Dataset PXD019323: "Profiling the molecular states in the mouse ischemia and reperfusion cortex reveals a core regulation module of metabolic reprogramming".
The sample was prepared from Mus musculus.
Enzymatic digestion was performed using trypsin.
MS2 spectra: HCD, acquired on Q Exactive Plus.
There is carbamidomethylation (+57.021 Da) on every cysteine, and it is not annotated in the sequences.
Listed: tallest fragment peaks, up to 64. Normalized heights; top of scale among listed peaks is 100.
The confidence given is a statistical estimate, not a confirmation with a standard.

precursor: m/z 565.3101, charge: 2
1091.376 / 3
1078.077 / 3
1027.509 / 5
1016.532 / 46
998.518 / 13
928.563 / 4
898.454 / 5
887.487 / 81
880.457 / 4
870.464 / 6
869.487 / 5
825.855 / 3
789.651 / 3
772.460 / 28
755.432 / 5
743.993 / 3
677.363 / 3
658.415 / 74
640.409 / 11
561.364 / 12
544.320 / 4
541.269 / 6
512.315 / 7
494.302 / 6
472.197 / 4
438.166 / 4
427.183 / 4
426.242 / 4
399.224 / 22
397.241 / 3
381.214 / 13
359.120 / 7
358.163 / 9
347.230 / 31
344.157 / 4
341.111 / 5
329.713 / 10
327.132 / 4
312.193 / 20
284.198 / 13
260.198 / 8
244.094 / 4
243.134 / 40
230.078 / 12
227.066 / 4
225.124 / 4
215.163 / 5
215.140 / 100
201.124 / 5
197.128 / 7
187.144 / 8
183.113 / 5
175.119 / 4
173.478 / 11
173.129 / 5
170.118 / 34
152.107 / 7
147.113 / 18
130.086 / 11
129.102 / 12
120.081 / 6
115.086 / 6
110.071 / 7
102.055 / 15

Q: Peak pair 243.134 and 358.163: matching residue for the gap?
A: The spacing comes out at 115.029. That corresponds to aspartate (D), residue mass 115.027.

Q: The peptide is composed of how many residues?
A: Length: 9 residues.

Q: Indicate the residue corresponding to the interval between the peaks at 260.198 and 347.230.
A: Subtraction gives 87.032, which matches the residue mass of serine (S) (87.032).

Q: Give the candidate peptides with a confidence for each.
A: LEDNPK[hydroxyisobutyryl]SLK - highly likely

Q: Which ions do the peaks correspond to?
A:
- imm E, 102.055
- y1-H2O, 129.102
- y1-NH3, 130.086
- y1, 147.113
- int(SL-CO), 173.129
- int(SL-H2O), 183.113
- int(SL), 201.124
- a2, 215.140
- b2-H2O, 225.124
- int(DN), 230.078
- b2, 243.134
- y2, 260.198
- int(PK[hydroxyisobutyryl]-CO), 284.198
- int(PK[hydroxyisobutyryl]), 312.193
- int(DNP), 327.132
- y5^2, 329.713
- int(EDN-H2O), 341.111
- y3, 347.230
- b3, 358.163
- int(EDN), 359.120
- int(PK[hydroxyisobutyryl]S-H2O), 381.214
- int(PK[hydroxyisobutyryl]S), 399.224
- y4, 561.364
- y5-H2O, 640.409
- y5, 658.415
- y6-NH3, 755.432
- y6, 772.460
- y7-H2O, 869.487
- y7-NH3, 870.464
- y7, 887.487
- y8-H2O, 998.518
- y8, 1016.532